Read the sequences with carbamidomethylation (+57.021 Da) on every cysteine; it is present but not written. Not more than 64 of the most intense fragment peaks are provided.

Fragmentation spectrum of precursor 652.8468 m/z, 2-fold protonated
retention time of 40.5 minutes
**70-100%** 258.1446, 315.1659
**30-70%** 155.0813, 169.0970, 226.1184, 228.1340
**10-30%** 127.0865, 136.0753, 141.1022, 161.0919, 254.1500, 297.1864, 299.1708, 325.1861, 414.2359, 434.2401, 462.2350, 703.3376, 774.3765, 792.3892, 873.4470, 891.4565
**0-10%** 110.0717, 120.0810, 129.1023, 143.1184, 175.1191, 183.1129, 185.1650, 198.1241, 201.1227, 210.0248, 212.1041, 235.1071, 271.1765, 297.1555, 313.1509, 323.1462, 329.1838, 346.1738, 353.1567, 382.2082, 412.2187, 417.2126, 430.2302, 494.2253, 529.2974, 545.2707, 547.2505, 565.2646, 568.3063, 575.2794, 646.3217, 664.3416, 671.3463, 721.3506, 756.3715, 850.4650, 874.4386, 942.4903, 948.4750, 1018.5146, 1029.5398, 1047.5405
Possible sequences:
1. AGVAYTGTAVVGPAA (99%)
Error: +1.4 ppm; Bond coverage: 9 of 14; Protein's organism: Amycolatopsis mediterranei; Order not fixed by the main ion series: A1-V3, T6-T8
Annotated peaks:
161.09 y2
258.14 y3
315.17 y4
414.24 y5
228.13 b3
299.17 b4
462.24 b5
721.35 b8
792.39 b9
891.46 b10
1047.54 b12
297.16 y4-H2O
545.27 b6-H2O
703.34 b8-H2O
774.38 b9-H2O
873.45 b10-H2O
1029.54 b12-H2O
271.18 a4
434.24 a5
127.09 internal GP-CO
141.10 internal PA-CO
155.08 internal GP
169.10 internal PA
226.12 internal GPA
235.11 internal AY
254.15 internal VGP
325.19 internal VGPA
329.18 internal GTAV
136.08 imm Y

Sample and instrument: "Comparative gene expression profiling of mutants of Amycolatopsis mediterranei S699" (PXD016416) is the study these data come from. Sampled organism(s): Amycolatopsis mediterranei S699. Recorded for this sample: material: cells. Enzymatic digestion was performed using trypsin. Measured on Q Exactive.